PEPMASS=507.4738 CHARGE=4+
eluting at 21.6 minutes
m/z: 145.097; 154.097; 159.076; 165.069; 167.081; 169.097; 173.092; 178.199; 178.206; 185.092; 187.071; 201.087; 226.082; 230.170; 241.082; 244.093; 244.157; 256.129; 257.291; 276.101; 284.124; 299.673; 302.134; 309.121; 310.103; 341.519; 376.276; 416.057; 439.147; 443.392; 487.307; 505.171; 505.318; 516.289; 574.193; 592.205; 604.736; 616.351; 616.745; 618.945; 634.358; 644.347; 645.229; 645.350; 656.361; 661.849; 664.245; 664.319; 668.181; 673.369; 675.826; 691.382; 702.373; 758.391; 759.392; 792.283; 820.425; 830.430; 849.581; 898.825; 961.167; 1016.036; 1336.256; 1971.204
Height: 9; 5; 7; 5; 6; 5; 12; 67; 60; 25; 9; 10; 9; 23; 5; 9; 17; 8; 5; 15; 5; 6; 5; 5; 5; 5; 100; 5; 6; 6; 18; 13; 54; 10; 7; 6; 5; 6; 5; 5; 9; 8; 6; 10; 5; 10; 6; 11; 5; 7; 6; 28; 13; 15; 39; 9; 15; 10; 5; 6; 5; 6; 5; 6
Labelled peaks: 230.170 [tag ion], 244.157 [y2-H2O²⁺], 276.101 [b2], 284.124 [int(ETA-H2O)], 302.134 [int(ETA)], 376.276 [y1], 487.307 [y2-H2O], 505.171 [b4], 505.318 [y2], 574.193 [b5-H2O], 592.205 [b5], 616.351 [y3-H2O], 634.358 [y3], 645.229 [b6-H2O], 673.369 [y4-H2O], 691.382 [y4], 792.283 [b7], 820.425 [y5]
Possible sequences:
  M(ox)QNDSAENETAEGEEK(tmt), 0.99
PTMs: oxidation on M1 and a TMT 6/10/11-plex tag on K16
Formula: C76[13C]4H128N21[15N]O37S
Calculated mass: 2025.8636 Da
Precursor error: +1.2 ppm
Cleavages seen: 9 of 15
Protein: Caldesmon 1 (Cald1, E9QA15)
Location: 137-152
Organism: Mus musculus
Neutral mass: 2025.866 Da
Residues whose order the peaks leave open: M1-Q2, N3-D4, A6-E7, N8-A11

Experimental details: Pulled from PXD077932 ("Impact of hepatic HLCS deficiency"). The sample analysed here came from Mus musculus. Recorded for this sample: run type: fraction series; material: liver; genotype: Hlcs floxed; time: 24 h fasted; tmt mix: eGFP-injected control and iCre-injected Hlcs liver knockout; fraction: 14. Protein digestion was performed with trypsin. Fragmentation: HCD; instrument: Orbitrap Fusion Lumos.